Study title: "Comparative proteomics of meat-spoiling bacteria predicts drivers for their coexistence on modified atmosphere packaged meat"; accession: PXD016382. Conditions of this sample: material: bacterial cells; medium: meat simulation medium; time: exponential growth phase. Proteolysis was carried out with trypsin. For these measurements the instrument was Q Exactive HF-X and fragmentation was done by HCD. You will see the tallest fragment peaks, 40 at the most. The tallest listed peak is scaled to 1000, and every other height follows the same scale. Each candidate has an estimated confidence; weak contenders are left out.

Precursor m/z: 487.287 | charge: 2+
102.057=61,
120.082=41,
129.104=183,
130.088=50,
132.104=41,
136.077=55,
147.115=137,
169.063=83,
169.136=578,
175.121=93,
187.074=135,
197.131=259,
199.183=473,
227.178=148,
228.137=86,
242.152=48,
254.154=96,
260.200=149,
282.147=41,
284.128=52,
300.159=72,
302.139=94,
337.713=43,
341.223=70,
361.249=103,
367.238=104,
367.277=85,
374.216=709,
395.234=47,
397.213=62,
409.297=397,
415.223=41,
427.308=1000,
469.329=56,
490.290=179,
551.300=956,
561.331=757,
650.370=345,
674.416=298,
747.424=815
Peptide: EGLIAETIK (99%)
Modifications: none
Calculated monoisotopic mass: 972.5492 Da
Share of listed intensity explained: 28%
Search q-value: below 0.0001
Measured neutral mass: 972.559 Da
Order not fixed by the main ion series: E1-G2
Fragment assignments:
y(5): 561.331
y(6): 674.416
y(1)-H2O: 129.104
y(4): 490.290
y(2): 260.200
y(1): 147.115
b(2): 187.074
y(3): 361.249
AET internal: 302.139
b(2)-H2O: 169.063
b(3): 300.159
a(1): 102.057
AET-H2O internal: 284.128
y(1)-NH3: 130.088
b(4)-H2O: 395.234
y(6) 2+: 337.713
b(3)-H2O: 282.147
IAET internal: 415.223